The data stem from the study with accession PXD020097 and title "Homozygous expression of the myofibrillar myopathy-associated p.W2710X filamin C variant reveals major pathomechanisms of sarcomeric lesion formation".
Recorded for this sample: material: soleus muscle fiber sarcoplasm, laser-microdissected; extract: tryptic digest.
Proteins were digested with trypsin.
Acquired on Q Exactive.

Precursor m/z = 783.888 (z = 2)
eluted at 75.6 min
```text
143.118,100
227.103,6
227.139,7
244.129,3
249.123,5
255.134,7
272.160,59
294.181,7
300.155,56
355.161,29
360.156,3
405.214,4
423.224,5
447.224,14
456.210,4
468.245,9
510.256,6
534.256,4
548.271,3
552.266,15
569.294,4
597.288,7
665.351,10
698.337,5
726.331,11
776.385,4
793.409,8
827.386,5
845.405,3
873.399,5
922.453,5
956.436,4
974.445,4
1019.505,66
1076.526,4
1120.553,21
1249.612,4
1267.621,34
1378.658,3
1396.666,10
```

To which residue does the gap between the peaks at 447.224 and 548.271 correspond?
The gap equals 101.047 and corresponds to threonine (T), which has a residue mass of 101.048.

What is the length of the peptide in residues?
Number of residues: 12.

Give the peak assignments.
143.118 = a1 | 227.103 = int. PE | 249.123 = int. FT | 272.160 = a2 | 294.181 = y2 | 300.155 = b2 | 355.161 = int. PEQ | 405.214 = y3-H2O | 423.224 = y3 | 447.224 = b3 | 456.210 = int. TPEQ | 468.245 = int. PEQI | 510.256 = y8++ | 534.256 = y4-H2O | 548.271 = b4 | 552.266 = y4 | 597.288 = int. PEQIE | 665.351 = y5 | 726.331 = int. PEQIEE | 776.385 = y6-NH3 | 793.409 = y6 | 922.453 = y7 | 1019.505 = y8 | 1120.553 = y9 | 1249.612 = y10-H2O | 1267.621 = y10 | 1378.658 = y11-H2O | 1396.666 = y11

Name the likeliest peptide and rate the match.
[Carbamidomethyl]-IEFTPEQIEEFK (probable)